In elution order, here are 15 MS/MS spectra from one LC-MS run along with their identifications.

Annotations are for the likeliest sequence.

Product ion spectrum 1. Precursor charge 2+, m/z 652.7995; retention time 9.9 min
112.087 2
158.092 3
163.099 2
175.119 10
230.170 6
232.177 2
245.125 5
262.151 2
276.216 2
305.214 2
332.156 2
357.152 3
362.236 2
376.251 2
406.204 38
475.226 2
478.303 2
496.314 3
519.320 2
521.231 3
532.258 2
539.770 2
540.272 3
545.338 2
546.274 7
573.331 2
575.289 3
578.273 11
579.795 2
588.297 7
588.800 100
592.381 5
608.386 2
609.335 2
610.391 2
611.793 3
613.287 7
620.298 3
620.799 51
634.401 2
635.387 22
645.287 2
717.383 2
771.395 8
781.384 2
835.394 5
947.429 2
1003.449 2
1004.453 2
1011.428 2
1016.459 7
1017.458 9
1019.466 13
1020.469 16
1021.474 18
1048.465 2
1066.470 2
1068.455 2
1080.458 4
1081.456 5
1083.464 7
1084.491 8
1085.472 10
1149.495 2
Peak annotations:
y1: 175.119
y2: 262.151
y4: 406.204
y5: 521.231
b1: 362.236
y1-17: 158.092
y2-17: 245.125
y3-17: 332.156
b3-64: 573.331
b3-17: 620.298
b5-64: 835.394
a3: 609.335
prec-64^2: 620.799
immonium R-17: 112.087
cleaved tag: 305.214
Candidate sequences:
  (tmtpro)-GM(ox)QM(ox)DGSSR (probable, 90%)
Modified residues: a TMTpro tag on the N-terminus, oxidation on M2 and oxidation on M4; Neutral mass: 1303.584 Da

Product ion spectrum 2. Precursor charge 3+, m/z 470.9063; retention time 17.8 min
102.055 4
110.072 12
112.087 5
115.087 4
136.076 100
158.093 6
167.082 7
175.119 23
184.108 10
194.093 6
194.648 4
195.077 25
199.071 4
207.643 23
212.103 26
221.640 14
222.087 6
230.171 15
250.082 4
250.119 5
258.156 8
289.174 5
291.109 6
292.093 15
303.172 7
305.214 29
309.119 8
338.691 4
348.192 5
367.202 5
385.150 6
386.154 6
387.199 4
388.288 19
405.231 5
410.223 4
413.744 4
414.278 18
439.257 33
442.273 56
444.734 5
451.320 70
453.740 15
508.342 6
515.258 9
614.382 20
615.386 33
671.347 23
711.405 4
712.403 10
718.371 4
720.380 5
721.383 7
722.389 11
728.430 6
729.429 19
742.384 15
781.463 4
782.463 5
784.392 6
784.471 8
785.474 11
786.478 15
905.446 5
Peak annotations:
y1: 175.119
b1: 442.273
b1^2: 221.640
b2^2: 303.172
b3^2: 338.691
b4^2: 367.202
y1-17: 158.093
y2-64: 258.156
y3-64: 387.199
y4-64: 515.258
y6-64: 671.347
y7-64: 742.384
y8-64: 905.446
a1: 414.278
immonium E: 102.055
immonium H: 110.072
immonium R-17: 112.087
immonium Y: 136.076
cleaved tag: 305.214
Candidate sequences:
  (tmtpro)-HYAGVQEM(ox)R (probable, 90%)
Modified residues: a TMTpro tag on the N-terminus and oxidation on M8; Neutral mass: 1409.697 Da

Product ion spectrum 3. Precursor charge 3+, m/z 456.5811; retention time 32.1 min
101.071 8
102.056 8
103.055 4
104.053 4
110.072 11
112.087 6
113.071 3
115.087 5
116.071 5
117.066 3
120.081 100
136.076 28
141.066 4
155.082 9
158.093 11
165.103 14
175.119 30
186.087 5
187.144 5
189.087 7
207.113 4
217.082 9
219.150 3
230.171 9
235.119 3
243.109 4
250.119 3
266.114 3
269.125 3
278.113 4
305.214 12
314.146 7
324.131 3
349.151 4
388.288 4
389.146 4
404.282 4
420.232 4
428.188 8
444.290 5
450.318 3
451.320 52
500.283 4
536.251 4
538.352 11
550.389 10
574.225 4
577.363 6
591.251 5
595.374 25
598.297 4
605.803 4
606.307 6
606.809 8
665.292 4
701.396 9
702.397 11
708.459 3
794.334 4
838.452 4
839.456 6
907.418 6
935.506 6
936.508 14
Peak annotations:
y1: 175.119
y4: 536.251
y5: 665.292
y6: 794.334
y7: 907.418
y1-17: 158.093
immonium E: 102.056
immonium M: 104.053
immonium R-17: 112.087
cleaved tag: 305.214
Candidate sequences:
  (tmtpro)-RLEEMTER (probable, 90%)
Modified residues: a TMTpro tag on the N-terminus; Neutral mass: 1366.721 Da

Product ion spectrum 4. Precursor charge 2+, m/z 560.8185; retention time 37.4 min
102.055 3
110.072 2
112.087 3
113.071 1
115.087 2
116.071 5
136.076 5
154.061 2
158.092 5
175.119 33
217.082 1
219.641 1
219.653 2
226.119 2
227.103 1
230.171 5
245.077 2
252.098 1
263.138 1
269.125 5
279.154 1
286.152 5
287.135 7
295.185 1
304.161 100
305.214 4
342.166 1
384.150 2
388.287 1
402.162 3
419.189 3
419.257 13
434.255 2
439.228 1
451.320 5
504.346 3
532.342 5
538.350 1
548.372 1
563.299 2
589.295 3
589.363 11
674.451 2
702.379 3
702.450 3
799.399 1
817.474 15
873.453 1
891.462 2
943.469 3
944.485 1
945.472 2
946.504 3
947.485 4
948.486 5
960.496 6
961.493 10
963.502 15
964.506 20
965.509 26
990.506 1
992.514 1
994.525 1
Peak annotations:
y1: 175.119
y2: 304.161
y3: 419.189
y5: 589.295
y6: 702.379
b1: 419.257
b2: 532.342
b3: 589.363
b4: 702.450
b5: 817.474
y1-17: 158.092
y2-18: 286.152
y2-17: 287.135
y3-17: 402.162
a2: 504.346
a4: 674.451
internal DE-28: 217.082
internal DE: 245.077
immonium E: 102.055
immonium R-17: 112.087
cleaved tag: 305.214
Candidate sequences:
  (tmtpro)-NIGIDER (secure, 99%)
Modified residues: a TMTpro tag on the N-terminus; Neutral mass: 1119.622 Da

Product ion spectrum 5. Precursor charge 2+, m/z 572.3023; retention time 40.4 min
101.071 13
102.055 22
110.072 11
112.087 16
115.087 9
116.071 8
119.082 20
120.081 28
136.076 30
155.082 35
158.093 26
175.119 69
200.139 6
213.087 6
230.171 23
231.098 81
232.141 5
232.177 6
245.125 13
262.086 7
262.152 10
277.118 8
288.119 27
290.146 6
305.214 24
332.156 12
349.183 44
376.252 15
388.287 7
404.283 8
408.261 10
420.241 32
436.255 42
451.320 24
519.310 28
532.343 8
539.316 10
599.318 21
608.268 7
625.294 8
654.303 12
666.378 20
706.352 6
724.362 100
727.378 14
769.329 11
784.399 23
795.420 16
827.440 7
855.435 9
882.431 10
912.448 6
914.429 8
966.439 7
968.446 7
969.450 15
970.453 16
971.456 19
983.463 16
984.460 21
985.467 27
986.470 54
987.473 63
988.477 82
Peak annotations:
y1: 175.119
y2: 262.152
y3: 349.183
y5: 625.294
y6: 724.362
b1: 420.241
b2: 519.310
b3: 666.378
b4: 795.420
y1-17: 158.093
y2-17: 245.125
y3-17: 332.156
y5-17: 608.268
y6-18: 706.352
immonium E: 102.055
immonium R-17: 112.087
immonium F: 120.081
cleaved tag: 305.214
Candidate sequences:
  (tmtpro)-DVFESSR (secure, 99%)
Modified residues: a TMTpro tag on the N-terminus; Neutral mass: 1142.590 Da

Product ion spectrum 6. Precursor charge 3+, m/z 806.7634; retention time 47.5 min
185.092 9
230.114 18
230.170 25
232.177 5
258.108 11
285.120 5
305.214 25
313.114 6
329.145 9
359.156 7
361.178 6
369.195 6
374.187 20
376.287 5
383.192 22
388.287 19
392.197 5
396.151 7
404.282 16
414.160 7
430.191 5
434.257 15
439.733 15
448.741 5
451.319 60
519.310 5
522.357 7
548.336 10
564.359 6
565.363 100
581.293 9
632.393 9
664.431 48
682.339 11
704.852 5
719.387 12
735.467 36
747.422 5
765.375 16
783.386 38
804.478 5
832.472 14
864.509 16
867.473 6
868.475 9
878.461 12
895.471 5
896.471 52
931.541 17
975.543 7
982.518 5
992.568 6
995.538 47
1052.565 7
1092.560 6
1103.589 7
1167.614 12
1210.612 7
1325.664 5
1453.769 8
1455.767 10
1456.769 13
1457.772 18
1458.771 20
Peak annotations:
y1: 451.319
y2: 565.363
y3: 664.431
y4: 735.467
y5: 864.509
y6: 992.568
b1: 434.257
b2: 581.293
b3: 682.339
b4: 783.386
b5: 896.471
b6: 995.538
b7: 1052.565
b10: 1325.664
y2-17: 548.336
y6-17: 975.543
b4-64: 719.387
b4-18: 765.375
b5-64: 832.472
b5-18: 878.461
b6-64: 931.541
b8-64: 1103.589
a5: 868.475
internal TQ: 230.114
internal QE: 258.108
internal QEA: 329.145
internal TQE: 359.156
internal TQEA: 430.191
cleaved tag: 305.214
Candidate sequences:
  (tmtpro)-EM(ox)TTIVGDGTTQEAVNK(tmtpro) (secure, 99%)
Modified residues: a TMTpro tag on the N-terminus, oxidation on M2 and a TMTpro tag on K17; Neutral mass: 2417.268 Da

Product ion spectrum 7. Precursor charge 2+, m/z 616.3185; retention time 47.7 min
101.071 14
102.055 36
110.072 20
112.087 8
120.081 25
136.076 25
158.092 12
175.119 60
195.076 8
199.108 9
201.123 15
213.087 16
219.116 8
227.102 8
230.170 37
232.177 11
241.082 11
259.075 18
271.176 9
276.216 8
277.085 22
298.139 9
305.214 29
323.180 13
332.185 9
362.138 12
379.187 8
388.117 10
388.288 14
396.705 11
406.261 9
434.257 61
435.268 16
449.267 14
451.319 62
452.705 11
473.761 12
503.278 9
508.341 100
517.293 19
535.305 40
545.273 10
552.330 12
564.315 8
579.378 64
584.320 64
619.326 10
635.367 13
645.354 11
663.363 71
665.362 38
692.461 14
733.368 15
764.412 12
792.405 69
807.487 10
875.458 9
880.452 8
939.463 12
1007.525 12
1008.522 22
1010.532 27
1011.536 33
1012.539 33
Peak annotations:
y1: 175.119
y3: 435.268
y4: 564.315
y5: 665.362
y1-17: 158.092
y2-17: 271.176
b2-64: 503.278
b4-64: 733.368
prec-64^2: 584.320
immonium E: 102.055
immonium R-17: 112.087
immonium F: 120.081
cleaved tag: 305.214
Candidate sequences:
  (tmtpro)-M(ox)DTEFLR (probable, 90%)
Modified residues: a TMTpro tag on the N-terminus and oxidation on M1; Neutral mass: 1230.622 Da
Likely interfering peptide: (tmtpro)-ETQEM(ox)VDLAGK(tmtpro) [z=3] - y1 451.319, y2 508.341, b2 535.305, y3 579.378, b3 663.363, y4 692.461, b4 792.405, y5 807.487

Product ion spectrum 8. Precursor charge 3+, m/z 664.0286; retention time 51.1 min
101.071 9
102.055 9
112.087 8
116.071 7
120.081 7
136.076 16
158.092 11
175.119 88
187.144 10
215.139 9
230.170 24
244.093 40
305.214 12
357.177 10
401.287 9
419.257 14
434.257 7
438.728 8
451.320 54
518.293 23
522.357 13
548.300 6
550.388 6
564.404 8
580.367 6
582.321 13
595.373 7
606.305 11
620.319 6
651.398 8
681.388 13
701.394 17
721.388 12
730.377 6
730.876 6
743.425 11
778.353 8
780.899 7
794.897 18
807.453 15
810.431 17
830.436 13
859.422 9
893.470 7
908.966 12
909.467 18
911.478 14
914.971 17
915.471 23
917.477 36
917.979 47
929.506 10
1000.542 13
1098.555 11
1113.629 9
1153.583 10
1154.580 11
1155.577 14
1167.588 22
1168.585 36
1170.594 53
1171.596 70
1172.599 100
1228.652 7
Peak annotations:
y1: 175.119
y3: 401.287
y6: 701.394
y7: 830.436
y8: 929.506
y9: 1000.542
y10: 1113.629
y11: 1228.652
y13^2: 721.388
b1: 419.257
b2: 548.300
b5^2: 438.728
b11^2: 730.377
b12^2: 794.897
y1-17: 158.092
b5-17: 859.422
internal NEI: 357.177
immonium E: 102.055
immonium R-17: 112.087
cleaved tag: 305.214
b11^2 M+1: 730.876
Candidate sequences:
  (tmtpro)-NEGRDLAVEGNEIIR at M+1 (probable, 90%)
Modified residues: a TMTpro tag on the N-terminus; Neutral mass: 1989.064 Da (M+1 peak)

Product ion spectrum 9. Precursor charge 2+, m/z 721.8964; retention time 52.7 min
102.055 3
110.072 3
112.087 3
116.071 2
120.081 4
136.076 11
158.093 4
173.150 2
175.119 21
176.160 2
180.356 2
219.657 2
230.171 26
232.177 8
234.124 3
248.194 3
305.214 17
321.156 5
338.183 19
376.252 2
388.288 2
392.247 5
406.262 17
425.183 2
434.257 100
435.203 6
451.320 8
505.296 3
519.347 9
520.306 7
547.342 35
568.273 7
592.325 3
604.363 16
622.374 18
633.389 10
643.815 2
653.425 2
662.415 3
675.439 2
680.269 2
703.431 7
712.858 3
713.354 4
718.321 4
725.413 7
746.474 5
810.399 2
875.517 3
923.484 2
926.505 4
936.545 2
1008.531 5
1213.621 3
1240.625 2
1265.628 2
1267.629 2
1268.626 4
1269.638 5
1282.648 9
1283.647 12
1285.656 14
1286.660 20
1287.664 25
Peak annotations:
y1: 175.119
y2: 338.183
y4: 568.273
y6: 810.399
y7: 923.484
b1: 392.247
b2: 520.306
b3: 633.389
b4: 746.474
b5: 875.517
y1-17: 158.093
y2-17: 321.156
immonium E: 102.055
immonium R-17: 112.087
immonium Y: 136.076
cleaved tag: 305.214
Candidate sequences:
  (tmtpro)-SQLLETEYR (secure, 99%)
Modified residues: a TMTpro tag on the N-terminus; Neutral mass: 1441.778 Da

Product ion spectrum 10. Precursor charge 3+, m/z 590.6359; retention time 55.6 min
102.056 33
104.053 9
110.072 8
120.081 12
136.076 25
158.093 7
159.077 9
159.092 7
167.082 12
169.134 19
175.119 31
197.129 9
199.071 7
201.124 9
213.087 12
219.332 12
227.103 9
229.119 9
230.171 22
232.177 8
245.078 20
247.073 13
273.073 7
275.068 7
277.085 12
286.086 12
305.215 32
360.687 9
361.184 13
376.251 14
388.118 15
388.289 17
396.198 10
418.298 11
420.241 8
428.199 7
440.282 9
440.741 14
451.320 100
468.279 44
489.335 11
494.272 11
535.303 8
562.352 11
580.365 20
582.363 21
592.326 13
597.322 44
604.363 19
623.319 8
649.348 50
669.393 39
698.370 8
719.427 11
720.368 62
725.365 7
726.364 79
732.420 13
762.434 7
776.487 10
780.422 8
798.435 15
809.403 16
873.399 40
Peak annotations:
y1: 451.320
y2: 582.363
y3: 669.393
y4: 798.435
b1: 468.279
b2: 597.322
b3: 726.364
b4: 873.399
y4-18: 780.422
y5-17^2: 440.741
b4-64: 809.403
a1: 440.282
a3: 698.370
immonium E: 102.056
immonium M: 104.053
immonium Y: 136.076
cleaved tag: 305.215
Candidate sequences:
  (tmtpro)-YEEM(ox)VESMK(tmtpro) (secure, 99%)
Modified residues: a TMTpro tag on the N-terminus, oxidation on M4 and a TMTpro tag on K9; Neutral mass: 1768.886 Da

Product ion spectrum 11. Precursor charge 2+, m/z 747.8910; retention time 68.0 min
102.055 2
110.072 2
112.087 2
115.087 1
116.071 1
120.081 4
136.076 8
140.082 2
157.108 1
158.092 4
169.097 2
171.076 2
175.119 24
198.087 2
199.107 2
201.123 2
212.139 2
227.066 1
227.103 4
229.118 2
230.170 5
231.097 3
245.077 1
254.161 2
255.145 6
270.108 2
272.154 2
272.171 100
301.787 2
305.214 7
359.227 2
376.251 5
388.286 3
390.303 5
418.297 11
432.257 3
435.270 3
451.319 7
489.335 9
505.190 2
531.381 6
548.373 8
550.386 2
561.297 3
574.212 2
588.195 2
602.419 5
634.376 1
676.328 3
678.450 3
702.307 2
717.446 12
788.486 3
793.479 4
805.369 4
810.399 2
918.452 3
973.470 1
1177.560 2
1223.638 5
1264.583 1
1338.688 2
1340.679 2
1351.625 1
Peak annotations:
y1: 175.119
y2: 272.171
y6: 702.307
b1: 418.297
b2: 531.381
b3: 678.450
b4: 793.479
y1-18: 157.108
y1-17: 158.092
y2-18: 254.161
y2-17: 255.145
a1: 390.303
internal DE-18: 227.066
internal DE: 245.077
internal GDP: 270.108
immonium E: 102.055
immonium R-17: 112.087
immonium F: 120.081
cleaved tag: 305.214
Candidate sequences:
  (tmtpro)-ILFDEEGDPR (secure, 99%)
Modified residues: a TMTpro tag on the N-terminus; Neutral mass: 1493.767 Da
Likely interfering peptide: (tmtpro)-ALIDATSSGSDLEDESGIR [z=3] - y4 432.257, b2 489.335, y5 561.297, b3 602.419, y6 676.328, b4 717.446, b5 788.486, y7 805.369, y8 918.452

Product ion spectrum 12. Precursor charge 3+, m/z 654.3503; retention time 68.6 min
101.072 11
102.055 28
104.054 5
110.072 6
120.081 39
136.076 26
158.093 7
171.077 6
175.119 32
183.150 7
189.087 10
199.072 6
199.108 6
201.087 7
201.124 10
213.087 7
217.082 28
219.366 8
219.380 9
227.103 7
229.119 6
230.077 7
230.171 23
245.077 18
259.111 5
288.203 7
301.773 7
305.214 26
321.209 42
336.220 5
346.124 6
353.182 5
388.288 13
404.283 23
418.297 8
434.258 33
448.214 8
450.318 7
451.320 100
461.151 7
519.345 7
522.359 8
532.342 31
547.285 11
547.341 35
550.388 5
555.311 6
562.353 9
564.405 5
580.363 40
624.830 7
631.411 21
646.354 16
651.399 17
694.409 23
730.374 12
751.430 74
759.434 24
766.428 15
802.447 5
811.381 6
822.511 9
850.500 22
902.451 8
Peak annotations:
y1: 451.320
y2: 580.363
y3: 651.399
y4: 766.428
b1: 434.258
b2: 547.341
b3: 694.409
b4: 751.430
b5: 850.500
y2-18: 562.353
a2: 519.345
a5: 822.511
internal TD-28: 189.087
internal TD-18: 199.072
internal AE: 201.087
internal VT: 201.124
internal TD: 217.082
internal DE: 245.077
internal TDE: 346.124
internal TDED: 461.151
immonium E: 102.055
immonium F: 120.081
cleaved tag: 305.214
Candidate sequences:
  (tmtpro)-EIFGVTDEDAEK(tmtpro) (secure, 99%)
Modified residues: a TMTpro tag on the N-terminus and a TMTpro tag on K12; Neutral mass: 1960.029 Da

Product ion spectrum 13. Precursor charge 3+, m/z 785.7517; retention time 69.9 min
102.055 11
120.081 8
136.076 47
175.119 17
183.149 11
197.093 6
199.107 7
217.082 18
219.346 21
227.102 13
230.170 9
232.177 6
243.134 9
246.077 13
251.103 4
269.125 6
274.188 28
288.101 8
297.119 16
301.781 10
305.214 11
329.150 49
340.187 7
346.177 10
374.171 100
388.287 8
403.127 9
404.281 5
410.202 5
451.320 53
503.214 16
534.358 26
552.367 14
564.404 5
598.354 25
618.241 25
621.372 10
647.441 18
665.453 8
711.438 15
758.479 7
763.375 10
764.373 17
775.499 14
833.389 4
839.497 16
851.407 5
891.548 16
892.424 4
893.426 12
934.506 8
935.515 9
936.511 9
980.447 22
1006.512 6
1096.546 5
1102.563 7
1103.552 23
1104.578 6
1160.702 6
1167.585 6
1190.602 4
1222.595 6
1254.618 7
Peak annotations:
y1: 451.320
y2: 552.367
y3: 665.453
y5: 891.548
b4: 764.373
b5: 851.407
b6: 980.447
y2-18: 534.358
y3-18: 647.441
b5-18: 833.389
internal LEP: 340.187
immonium E: 102.055
cleaved tag: 305.214
Candidate sequences:
  (tmtpro)-SQDESELELEPELTK(tmtpro) (secure, 99%)
Modified residues: a TMTpro tag on the N-terminus and a TMTpro tag on K15; Neutral mass: 2354.233 Da

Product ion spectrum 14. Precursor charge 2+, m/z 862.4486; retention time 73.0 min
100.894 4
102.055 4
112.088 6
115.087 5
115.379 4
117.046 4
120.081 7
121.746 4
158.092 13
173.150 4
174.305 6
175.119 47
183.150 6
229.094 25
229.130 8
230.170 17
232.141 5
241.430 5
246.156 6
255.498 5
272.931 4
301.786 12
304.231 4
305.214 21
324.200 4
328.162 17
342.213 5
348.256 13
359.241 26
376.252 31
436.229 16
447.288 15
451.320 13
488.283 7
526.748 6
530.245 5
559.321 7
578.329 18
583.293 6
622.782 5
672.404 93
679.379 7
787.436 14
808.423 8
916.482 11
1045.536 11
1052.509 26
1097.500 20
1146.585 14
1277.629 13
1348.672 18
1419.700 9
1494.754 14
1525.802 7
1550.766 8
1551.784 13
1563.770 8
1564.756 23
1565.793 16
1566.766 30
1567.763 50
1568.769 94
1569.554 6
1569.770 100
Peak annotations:
y1: 175.119
y2: 246.156
y3: 359.241
y4: 488.283
y5: 559.321
y6: 672.404
y7: 787.436
y8: 916.482
y9: 1045.536
y10: 1146.585
y11: 1277.629
b1: 376.252
b2: 447.288
b3: 578.329
b4: 679.379
b5: 808.423
b7: 1052.509
y1-17: 158.092
y2-17: 229.130
y3-17: 342.213
a1: 348.256
immonium E: 102.055
immonium R-17: 112.088
cleaved tag: 305.214
Candidate sequences:
  (tmtpro)-AAMTEEDLAELAR (secure, 99%)
Modified residues: a TMTpro tag on the N-terminus; Neutral mass: 1722.883 Da

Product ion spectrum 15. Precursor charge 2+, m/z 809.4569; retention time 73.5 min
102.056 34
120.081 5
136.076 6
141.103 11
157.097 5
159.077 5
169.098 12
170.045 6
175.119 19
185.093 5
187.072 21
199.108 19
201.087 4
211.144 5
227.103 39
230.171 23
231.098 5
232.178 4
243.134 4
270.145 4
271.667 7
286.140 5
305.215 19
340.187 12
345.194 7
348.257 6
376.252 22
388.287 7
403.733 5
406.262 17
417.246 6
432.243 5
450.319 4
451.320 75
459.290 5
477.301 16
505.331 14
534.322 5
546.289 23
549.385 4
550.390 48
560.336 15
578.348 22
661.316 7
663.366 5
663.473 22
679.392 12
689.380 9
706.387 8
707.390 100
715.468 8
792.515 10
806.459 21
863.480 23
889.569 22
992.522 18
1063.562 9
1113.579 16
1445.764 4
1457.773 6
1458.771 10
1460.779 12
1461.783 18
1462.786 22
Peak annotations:
y1: 175.119
y3: 417.246
y4: 546.289
y5: 661.316
y9: 1113.579
b1: 406.262
b2: 505.331
b4: 715.468
immonium E: 102.056
cleaved tag: 305.215
Candidate sequences:
  (tmtpro)-TVPLIEDEIER (probable, 90%)
Modified residues: a TMTpro tag on the N-terminus; Neutral mass: 1616.899 Da

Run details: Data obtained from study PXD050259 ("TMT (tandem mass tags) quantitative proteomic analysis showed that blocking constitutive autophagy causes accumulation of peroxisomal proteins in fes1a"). The sample derives from Arabidopsis thaliana. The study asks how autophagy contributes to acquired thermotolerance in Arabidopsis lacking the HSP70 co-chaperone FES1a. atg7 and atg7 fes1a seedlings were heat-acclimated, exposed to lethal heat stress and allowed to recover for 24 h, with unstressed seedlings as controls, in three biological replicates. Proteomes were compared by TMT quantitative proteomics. Sample details: material: seedlings; medium: MS solid medium. Proteins were subjected to digestion with trypsin. Recorded with HCD fragmentation (instrument: Q Exactive HF).